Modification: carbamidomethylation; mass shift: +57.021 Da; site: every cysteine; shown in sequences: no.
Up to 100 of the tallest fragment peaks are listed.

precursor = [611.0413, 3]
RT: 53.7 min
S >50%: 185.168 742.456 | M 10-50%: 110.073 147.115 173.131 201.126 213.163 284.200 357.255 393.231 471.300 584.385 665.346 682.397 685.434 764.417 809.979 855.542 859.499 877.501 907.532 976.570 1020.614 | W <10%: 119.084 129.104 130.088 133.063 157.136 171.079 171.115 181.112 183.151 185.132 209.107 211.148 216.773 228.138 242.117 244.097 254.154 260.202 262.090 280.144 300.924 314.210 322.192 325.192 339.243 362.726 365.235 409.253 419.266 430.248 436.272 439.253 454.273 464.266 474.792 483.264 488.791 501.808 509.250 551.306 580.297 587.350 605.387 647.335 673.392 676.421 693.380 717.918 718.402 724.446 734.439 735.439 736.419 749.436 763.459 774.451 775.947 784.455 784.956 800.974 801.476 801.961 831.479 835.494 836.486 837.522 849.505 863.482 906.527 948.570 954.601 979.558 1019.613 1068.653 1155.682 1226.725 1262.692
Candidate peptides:
1) IVALAHASNVLGTINPIK: 0.99
PTMs: none | Molecular formula: C83H143N23O23 | Monoisotopic mass: 1830.0727 Da | Precursor mass error: +16.0 ppm | Intensity explained: 70% | Cleavages seen: 16 of 17 | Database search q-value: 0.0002 | Protein match: Cysteine desulfurase (sufS, A0A1D2JWC2)
Identified fragments: imm(H) at 110.07, y1-18 at 129.10, y1-17 at 130.09, y1 at 147.12, int. AL-28 at 157.14, int. VA at 171.12, int. AH-28 at 181.11, int. PI-28 at 183.15, int. AL at 185.13, a2 at 185.17, int. AH at 209.11, int. PI at 211.15, b2 at 213.16, int. IN at 228.14, y2 at 260.20, int. AHA at 280.14, b3 at 284.20, int. LAH at 322.19, int. INP at 325.19, y3-18 at 339.24, y3 at 357.26, y7-18^2+ at 362.73, int. ALAH at 393.23, y8-18^2+ at 419.27, b9-18^2+ at 430.25, b9^2+ at 439.25, y4-17 at 454.27, y4 at 471.30, b10^2+ at 488.79, y5 at 584.39, b6 at 605.39, y13-18^2+ at 673.39, b7 at 676.42, y13^2+ at 682.40, y6 at 685.43, y14^2+ at 717.92, y7-18 at 724.45, y7 at 742.46, b8 at 763.46, y15^2+ at 774.45, y16-18^2+ at 800.97, y16-18^2+ M+1 at 801.48, y16^2+ at 809.98, y8-18 at 837.52, a9 at 849.51, y8 at 855.54, b9 at 877.50, a10 at 948.57, y9 at 954.60, b10 at 976.57, y10 at 1068.65, y11 at 1155.68, y12 at 1226.73

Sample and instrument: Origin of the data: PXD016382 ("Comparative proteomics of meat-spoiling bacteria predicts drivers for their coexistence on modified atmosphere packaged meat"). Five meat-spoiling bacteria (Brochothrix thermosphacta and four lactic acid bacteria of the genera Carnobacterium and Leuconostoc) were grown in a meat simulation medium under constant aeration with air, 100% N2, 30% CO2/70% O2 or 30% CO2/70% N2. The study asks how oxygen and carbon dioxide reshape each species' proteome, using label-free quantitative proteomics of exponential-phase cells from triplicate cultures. The sample: material: bacterial cells; medium: meat simulation medium; time: exponential growth phase. The digestion used trypsin. Fragmentation by HCD; spectra measured on Q Exactive HF-X.